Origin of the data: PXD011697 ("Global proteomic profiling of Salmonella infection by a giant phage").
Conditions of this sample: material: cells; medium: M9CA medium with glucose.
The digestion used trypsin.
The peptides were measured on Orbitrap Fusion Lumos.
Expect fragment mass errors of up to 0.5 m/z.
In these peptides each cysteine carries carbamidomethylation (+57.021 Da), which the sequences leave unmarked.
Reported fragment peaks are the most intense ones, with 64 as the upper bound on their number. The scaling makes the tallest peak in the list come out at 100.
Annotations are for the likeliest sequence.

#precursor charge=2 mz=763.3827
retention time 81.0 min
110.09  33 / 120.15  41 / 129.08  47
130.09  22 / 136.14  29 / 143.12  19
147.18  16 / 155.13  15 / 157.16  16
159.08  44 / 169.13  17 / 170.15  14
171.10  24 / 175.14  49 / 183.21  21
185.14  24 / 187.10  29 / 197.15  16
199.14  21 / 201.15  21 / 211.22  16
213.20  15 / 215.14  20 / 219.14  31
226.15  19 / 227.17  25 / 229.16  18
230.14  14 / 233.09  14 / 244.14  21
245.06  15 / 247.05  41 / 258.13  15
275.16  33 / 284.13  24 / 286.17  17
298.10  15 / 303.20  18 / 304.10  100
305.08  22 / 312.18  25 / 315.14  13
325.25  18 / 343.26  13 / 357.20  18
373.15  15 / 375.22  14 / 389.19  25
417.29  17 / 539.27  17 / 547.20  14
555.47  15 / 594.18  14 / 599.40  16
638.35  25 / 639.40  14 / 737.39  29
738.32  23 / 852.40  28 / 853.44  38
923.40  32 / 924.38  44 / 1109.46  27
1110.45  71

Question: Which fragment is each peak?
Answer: 175.14 (y1 +R), 312.18 (y2 +H), 539.27 (y4 +NL), 638.35 (y5 +V), 737.39 (y6 +V), 852.40 (y7 +D), 923.40 (y8 +A), 1109.46 (y9 +W), 555.47 (y9(2+)), 247.05 (b2 +DM), 304.10 (b3 +G), 417.29 (b4 +I), 157.16 (y1-H2O), 219.14 (a2), 389.19 (a4), 110.09 (imm(H)), 159.08 (imm(W))

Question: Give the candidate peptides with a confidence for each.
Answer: DMGIWADVVNLHR
Est. probability: 0.99
Other possibilities: none found

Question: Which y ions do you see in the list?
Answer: y1, y2, y4, y5, y6, y7, y8 and y9.